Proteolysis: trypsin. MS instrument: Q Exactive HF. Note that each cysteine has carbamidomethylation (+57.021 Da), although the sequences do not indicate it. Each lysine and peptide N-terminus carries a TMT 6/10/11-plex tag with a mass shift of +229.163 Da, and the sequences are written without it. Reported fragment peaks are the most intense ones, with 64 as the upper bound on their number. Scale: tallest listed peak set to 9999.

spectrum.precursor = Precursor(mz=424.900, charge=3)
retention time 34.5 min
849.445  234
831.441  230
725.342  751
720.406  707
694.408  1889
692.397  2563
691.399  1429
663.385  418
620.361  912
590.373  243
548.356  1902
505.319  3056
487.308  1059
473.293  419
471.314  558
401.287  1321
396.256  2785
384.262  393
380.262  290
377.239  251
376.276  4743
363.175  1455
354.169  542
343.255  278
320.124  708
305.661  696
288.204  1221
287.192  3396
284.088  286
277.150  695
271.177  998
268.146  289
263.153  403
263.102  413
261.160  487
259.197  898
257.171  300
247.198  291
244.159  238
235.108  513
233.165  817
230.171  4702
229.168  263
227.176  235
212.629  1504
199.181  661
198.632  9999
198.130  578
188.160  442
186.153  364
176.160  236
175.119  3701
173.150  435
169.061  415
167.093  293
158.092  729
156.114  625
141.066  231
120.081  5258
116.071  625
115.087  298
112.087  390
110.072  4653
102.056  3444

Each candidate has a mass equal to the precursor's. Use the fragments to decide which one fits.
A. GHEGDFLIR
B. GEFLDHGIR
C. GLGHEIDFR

(A)
The counts of b and y ions that match are 13 for A, 3 for B and 2 for C.

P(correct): 0.90
Labelled peaks: 102.056 immonium E, 110.072 immonium H, 112.087 immonium R-NH3, 120.081 immonium F, 158.092 y1-NH3, 175.119 y1, 199.181 internal LI-CO, 212.629 b2^2+, 227.176 internal LI, 230.171 intact tag, 233.165 internal FL-CO, 235.108 internal DF-CO, 259.197 a1, 261.160 internal FL, 263.102 internal DF, 268.146 b3-H2O^2+, 271.177 y2-NH3, 277.150 b3^2+, 287.192 b1, 288.204 y2, 305.661 b4^2+, 320.124 internal GDF, 354.169 b5-H2O^2+, 363.175 b5^2+, 384.262 y3-NH3, 396.256 a2, 401.287 y3, 548.356 y4, 663.385 y5, 720.406 y6, 725.342 b5, 831.441 y7-H2O, 849.445 y7